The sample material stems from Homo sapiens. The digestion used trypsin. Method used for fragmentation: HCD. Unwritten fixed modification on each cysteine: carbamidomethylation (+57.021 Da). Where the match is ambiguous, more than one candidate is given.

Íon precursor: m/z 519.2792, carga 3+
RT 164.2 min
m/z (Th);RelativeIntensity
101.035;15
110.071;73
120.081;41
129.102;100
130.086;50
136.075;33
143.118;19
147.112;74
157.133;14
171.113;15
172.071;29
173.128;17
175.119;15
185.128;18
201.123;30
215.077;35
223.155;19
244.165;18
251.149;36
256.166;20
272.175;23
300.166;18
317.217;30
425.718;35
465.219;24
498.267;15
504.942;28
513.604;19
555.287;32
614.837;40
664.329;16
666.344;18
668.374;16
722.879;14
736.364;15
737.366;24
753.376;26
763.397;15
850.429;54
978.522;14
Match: (carb)-GNIHLKPSFSDGLK, near certain
PTMs: carbamylation on the N-terminus
Elemental formula: C69H110N20O21
Theoretical neutral mass: 1554.8154 Da
Protein match: Integrin beta-4 (ITGB4, P16144)
Species: Homo sapiens
Matched peaks:
y1: 147.112
y3: 317.217
y6: 666.344
y7: 753.376
y8: 850.429
y8 2+: 425.718
y9: 978.522
y11 2+: 614.837
b1: 101.035
b2: 215.077
b4: 465.219
y1-H2O: 129.102
y1-NH3: 130.086
a3: 300.166
precursor-NH3 3+: 513.604
internal GL-CO: 143.118
internal GL: 171.113
internal IH-CO: 223.155
internal IH: 251.149
imm(H): 110.071
imm(F): 120.081